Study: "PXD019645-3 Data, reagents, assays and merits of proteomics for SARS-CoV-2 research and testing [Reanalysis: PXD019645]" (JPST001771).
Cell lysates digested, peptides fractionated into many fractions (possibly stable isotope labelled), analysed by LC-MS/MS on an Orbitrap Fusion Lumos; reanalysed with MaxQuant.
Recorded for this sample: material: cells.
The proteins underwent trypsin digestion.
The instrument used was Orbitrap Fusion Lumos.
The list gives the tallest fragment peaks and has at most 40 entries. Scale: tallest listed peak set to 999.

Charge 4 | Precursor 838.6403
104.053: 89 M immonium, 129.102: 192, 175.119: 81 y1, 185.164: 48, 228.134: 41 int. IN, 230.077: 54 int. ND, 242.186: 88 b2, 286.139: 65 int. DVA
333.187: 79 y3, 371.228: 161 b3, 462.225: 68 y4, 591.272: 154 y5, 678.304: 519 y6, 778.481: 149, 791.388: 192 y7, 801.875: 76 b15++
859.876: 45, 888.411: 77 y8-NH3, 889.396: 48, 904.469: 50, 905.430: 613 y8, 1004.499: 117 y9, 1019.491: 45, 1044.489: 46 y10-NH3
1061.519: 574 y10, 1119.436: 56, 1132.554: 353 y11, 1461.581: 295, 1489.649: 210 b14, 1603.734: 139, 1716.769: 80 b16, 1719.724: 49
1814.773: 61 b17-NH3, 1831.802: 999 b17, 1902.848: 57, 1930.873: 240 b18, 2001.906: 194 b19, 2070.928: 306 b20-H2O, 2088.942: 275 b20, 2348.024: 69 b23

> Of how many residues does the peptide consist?
Residue count: 32.

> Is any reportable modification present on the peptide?
Modifications to report: none.

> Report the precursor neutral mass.
M = (m/z − 1.00728) × 4 = 3350.532 Da.

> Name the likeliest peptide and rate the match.
LKEPGGGSFRDDDDINDVASMAGVNLSEESAR
Conf.: confident

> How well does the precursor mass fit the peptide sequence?
Calculated m/z: 838.6403; error: 0.0 ppm.

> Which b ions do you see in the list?
b2, b3, b14, b15, b16, b17, b18, b19, b20 and b23.

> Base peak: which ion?
m/z 1831.802 represents b17, namely the first 17 residues (LKEPGGGSFRDDDDIND), charge 1+.

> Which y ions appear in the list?
y1, y3, y4, y5, y6, y7, y8, y9, y10 and y11.